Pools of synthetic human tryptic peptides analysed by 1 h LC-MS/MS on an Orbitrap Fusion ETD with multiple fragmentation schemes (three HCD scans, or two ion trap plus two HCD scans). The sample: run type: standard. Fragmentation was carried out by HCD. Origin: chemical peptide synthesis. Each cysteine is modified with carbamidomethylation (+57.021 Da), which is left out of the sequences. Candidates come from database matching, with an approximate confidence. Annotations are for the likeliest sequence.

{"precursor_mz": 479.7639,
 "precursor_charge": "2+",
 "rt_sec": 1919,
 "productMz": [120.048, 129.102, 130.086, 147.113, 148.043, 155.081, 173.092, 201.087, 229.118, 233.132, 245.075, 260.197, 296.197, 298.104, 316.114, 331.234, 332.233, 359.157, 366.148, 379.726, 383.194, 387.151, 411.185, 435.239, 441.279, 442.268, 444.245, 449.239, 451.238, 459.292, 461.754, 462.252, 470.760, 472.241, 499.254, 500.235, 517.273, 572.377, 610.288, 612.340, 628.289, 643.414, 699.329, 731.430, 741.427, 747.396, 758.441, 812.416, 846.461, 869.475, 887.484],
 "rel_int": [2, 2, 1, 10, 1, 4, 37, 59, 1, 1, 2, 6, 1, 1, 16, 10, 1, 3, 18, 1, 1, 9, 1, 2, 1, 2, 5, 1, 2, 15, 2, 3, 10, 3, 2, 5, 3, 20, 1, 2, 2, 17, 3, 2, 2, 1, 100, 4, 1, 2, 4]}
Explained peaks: [(147.113, "y1 +K"), (260.197, "y2 +L"), (331.234, "y3 +A"), (459.292, "y4 +Q"), (572.377, "y5 +L"), (643.414, "y6 +A"), (758.441, "y7 +D"), (379.726, "y7²⁺"), (887.484, "y8 +E"), (444.245, "y8²⁺"), (201.087, "b2 +AE"), (316.114, "b3 +D"), (387.151, "b4 +A"), (500.235, "b5 +L"), (628.289, "b6 +Q"), (699.329, "b7 +A"), (812.416, "b8 +L"), (129.102, "y1-H2O"), (130.086, "y1-NH3"), (441.279, "y4-H2O"), (442.268, "y4-NH3"), (869.475, "y8-H2O"), (435.239, "y8-H2O²⁺"), (298.104, "b3-H2O"), (610.288, "b6-H2O"), (173.092, "a2"), (359.157, "a4"), (472.241, "a5"), (470.760, "p-H2O²⁺"), (245.075, "ED internal")]
Assignment: AEDALQALK (high, 99%)
Modified residues: none
Molecular formula: C41H71N11O15
Monoisotopic mass: 957.5131 Da
Precursor error: +0.1 ppm
Bonds covered: 8 of 8
Observed mass: 957.513 Da
Order taken from the database: none